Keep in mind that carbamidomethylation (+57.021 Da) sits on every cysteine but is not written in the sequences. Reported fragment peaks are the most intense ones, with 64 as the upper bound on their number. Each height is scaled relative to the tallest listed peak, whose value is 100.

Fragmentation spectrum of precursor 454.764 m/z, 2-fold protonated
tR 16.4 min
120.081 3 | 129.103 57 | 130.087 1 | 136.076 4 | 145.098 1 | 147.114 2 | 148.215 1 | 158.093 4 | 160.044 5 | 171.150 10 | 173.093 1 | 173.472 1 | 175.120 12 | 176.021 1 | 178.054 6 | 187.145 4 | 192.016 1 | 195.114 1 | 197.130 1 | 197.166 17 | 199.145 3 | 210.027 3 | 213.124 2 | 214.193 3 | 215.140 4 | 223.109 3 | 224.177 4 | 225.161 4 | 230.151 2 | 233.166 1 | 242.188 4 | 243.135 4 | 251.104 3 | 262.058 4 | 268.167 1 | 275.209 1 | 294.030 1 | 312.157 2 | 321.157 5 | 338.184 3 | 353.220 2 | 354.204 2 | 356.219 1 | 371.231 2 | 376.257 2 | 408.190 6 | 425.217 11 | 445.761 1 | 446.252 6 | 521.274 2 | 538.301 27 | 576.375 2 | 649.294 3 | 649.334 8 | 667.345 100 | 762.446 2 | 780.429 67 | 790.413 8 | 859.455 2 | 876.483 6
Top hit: KIEISYR
Match probability: 0.99
Modified residues: none; Elemental formula: C41H69N11O12; Theoretical neutral mass: 907.5127 Da; Explained intensity: 65%; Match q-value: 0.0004; Observed mass: 907.513 Da; Order not fixed by the main ion series: none
Annotated peaks:
120.081 3 = ? | 129.103 57 = ? | 130.087 1 = ? | 136.076 4 = imm Y | 145.098 1 = ? | 147.114 2 = ? | 148.215 1 = ? | 158.093 4 = y1-NH3 | 160.044 5 = ? | 171.150 10 = ? | 173.093 1 = ? | 173.472 1 = ? | 175.120 12 = y1 | 176.021 1 = ? | 178.054 6 = ? | 187.145 4 = ? | 192.016 1 = ? | 195.114 1 = ? | 197.130 1 = ? | 197.166 17 = ? | 199.145 3 = ? | 210.027 3 = ? | 213.124 2 = ? | 214.193 3 = a2 | 215.140 4 = internal-IE-CO | 223.109 3 = internal-SY-CO | 224.177 4 = b2-H2O | 225.161 4 = b2-NH3 | 230.151 2 = ? | 233.166 1 = ? | 242.188 4 = b2 | 243.135 4 = internal-IE | 251.104 3 = internal-SY | 262.058 4 = ? | 268.167 1 = ? | 275.209 1 = ? | 294.030 1 = ? | 312.157 2 = ? | 321.157 5 = y2-NH3 | 338.184 3 = y2 | 353.220 2 = b3-H2O | 354.204 2 = b3-NH3 | 356.219 1 = internal-IEI | 371.231 2 = b3 | 376.257 2 = ? | 408.190 6 = y3-NH3 | 425.217 11 = y3 | 445.761 1 = precursor-H2O 2+ | 446.252 6 = precursor-NH3 2+ | 521.274 2 = y4-NH3 | 538.301 27 = y4 | 576.375 2 = ? | 649.294 3 = ? | 649.334 8 = y5-H2O | 667.345 100 = y5 | 762.446 2 = ? | 780.429 67 = y6 | 790.413 8 = ? | 859.455 2 = ? | 876.483 6 = ?

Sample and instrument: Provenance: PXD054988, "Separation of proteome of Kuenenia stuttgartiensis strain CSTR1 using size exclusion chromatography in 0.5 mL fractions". Organism(s): Candidatus Kuenenia stuttgartensis. French press lysis, SEC (Superdex 200, 100 mM ammonium bicarbonate), GAPDH internal standard, DTT/IAA, trypsin digestion, C18 desalting, nano-LC-MS/MS on Orbitrap Fusion, 60 min gradient. Sample conditions: run type: fraction series; strain: CSTR1; material: cell extract; extract: size exclusion fraction F18 (0.5 mL); fraction: F18. enzyme=trypsin. Note that the data were acquired on Orbitrap Fusion with HCD fragmentation.